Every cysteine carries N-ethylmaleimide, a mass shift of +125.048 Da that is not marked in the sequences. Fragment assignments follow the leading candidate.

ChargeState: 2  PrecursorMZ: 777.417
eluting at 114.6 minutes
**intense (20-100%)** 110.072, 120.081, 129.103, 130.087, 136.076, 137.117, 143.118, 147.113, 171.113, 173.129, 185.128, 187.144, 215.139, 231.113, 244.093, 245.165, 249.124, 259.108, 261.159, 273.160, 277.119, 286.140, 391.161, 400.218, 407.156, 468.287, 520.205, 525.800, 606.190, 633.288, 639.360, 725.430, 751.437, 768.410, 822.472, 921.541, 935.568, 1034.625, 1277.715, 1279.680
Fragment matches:
- y1, 147.113
- y6, 751.437
- y7, 822.472
- y8, 921.541
- y9, 1034.625
- y11, 1277.715
- y11++, 639.360
- b2, 277.119
- b3, 391.161
- b4, 520.205
- b5, 633.288
- y1-H2O, 129.103
- y1-NH3, 130.087
- b2-H2O, 259.108
- a2, 249.124
- precursor-H2O++, 768.410
- internal VA-CO, 143.118
- internal VA, 171.113
- internal TI-CO, 187.144
- internal TI, 215.139
- internal NE, 244.093
- internal YNE, 407.156
- imm. F, 120.081
- imm. Y, 136.076
Leading candidate: [Acetyl]-AYNELVAFKDTIK
Confidence in the match: very likely
Monoisotopic mass: 1552.8137 Da
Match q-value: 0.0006
Protein match: Chaperonin containing TCP1 subunit 6 (CCT6, Q9VXQ5)
Observed mass: 1552.819 Da
Stretches of unproven order: A1-Y2, F8-I12

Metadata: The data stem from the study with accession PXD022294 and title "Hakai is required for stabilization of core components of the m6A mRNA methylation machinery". Organism: Drosophila melanogaster. Conditions of this sample: strain: S2R+; material: cells; silac mix: Hakai knockdown (heavy) vs lacZ control knockdown (light), forward. Protease: trypsin. Note that the data were acquired on Q Exactive Plus with HCD fragmentation.